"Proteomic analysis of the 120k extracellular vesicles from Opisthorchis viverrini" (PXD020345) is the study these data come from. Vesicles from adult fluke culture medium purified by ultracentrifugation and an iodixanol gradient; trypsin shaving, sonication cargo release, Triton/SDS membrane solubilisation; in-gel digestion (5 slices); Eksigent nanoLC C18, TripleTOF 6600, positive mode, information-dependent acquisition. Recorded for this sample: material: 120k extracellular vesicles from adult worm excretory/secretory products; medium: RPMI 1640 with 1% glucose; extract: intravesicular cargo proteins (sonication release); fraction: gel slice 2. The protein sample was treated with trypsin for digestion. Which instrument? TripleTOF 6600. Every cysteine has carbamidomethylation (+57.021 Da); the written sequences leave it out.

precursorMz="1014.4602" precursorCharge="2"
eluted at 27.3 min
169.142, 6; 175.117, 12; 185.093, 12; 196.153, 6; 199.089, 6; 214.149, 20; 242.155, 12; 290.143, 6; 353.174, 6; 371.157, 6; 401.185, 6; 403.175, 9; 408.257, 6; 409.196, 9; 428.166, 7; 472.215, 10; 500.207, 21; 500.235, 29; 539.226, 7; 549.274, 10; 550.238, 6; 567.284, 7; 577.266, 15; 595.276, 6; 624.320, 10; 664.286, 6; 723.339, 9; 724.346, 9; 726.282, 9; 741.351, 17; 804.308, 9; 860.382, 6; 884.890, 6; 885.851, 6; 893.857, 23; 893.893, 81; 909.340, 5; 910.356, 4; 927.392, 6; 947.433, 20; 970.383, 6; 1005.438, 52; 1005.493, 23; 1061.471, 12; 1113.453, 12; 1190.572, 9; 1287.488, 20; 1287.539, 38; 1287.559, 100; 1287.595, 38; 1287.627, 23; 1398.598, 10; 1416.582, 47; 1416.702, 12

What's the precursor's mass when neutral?
M = (m/z − 1.00728) × 2 = 2026.906 Da.

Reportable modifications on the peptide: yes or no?
No reportable modification.

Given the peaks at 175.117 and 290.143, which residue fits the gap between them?
It works out to 115.026, which fits aspartate (D) (residue mass 115.027).

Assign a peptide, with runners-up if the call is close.
- QLPSWEPENSPVNEMDR (confidence 99%)

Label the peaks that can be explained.
175.117 (y1) | 185.093 (internal PS) | 214.149 (a2) | 242.155 (b2) | 290.143 (y2) | 403.175 (y3-H2O) | 409.196 (b4-NH3) | 500.207 (internal PSWE) | 550.238 (y4) | 595.276 (b5-NH3) | 664.286 (y5) | 723.339 (b6-H2O) | 724.346 (b6-NH3) | 741.351 (b6) | 860.382 (y7) | 884.890 (y15-H2O++) | 893.893 (y15++) | 947.433 (y8) | 1005.438 (parent-H2O++) | 1061.471 (y9) | 1287.559 (y11) | 1398.598 (y12-H2O) | 1416.582 (y12)

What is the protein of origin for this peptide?
C2 domain-containing protein (T265_03596, A0A074ZR69), residues 738 to 754 (not unique: other genes encoding it, 1).

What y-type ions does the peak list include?
y1, y2, y4, y5, y7, y8, y9, y11, y12 and y15.

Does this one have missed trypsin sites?
There are none.

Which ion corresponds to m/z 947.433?
That's y8 at m/z 947.433, in other words the last 8 residues (SPVNEMDR), charge 1+.